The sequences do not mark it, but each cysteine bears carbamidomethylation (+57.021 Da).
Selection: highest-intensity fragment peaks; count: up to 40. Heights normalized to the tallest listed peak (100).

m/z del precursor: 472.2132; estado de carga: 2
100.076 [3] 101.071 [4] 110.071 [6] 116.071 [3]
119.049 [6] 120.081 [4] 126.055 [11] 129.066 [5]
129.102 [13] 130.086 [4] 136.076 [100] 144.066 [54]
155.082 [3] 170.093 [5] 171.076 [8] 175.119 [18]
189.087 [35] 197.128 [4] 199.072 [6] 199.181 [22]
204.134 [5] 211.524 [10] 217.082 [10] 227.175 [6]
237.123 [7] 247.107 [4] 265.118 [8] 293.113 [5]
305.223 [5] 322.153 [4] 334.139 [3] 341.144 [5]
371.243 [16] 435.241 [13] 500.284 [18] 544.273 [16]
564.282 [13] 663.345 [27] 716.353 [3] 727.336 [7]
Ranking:
#1 DTYEIM(+15.99)R, secure, 99%
Mods: oxidation on M6
Formula: C39H62N10O15S
Error: +0.2 ppm
Explained intensity: 58%
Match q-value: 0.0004
Source protein: 2-isopropylmalate synthase (leuA, Q0KCT8)
Location: 310-316
Protein's organism: Cupriavidus necator
Observed mass: 942.412 Da
Stretches of unproven order: D1-T2
Assigned peaks: imm. Y (136.076), a2 (189.087), y5-CH4SO (663.345), y4-CH4SO (500.284), y1 (175.119), y3-CH4SO (371.243), y3 (435.241), y4 (564.282), b2 (217.082), internal-TY (265.118), y5 (727.336), internal-TY-CO (237.123), b2-H2O (199.072), internal-YE (293.113), internal-TY-H2O (247.107), y2 (322.153)

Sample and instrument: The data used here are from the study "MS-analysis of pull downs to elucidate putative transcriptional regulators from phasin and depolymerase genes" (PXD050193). Derived from Cupriavidus necator H16. Recorded for this sample: strain: Re2058/pCB113 (derived from H16); material: promoter pull-down eluate from crude protein extract; medium: mineral salts medium with canola oil and urea; treatment: promoter DNA pull-down. The sample was digested using trypsin. Measured on Q Exactive HF. Multiply charged fragments may be listed at their singly charged m/z, since the data were charge-deconvoluted.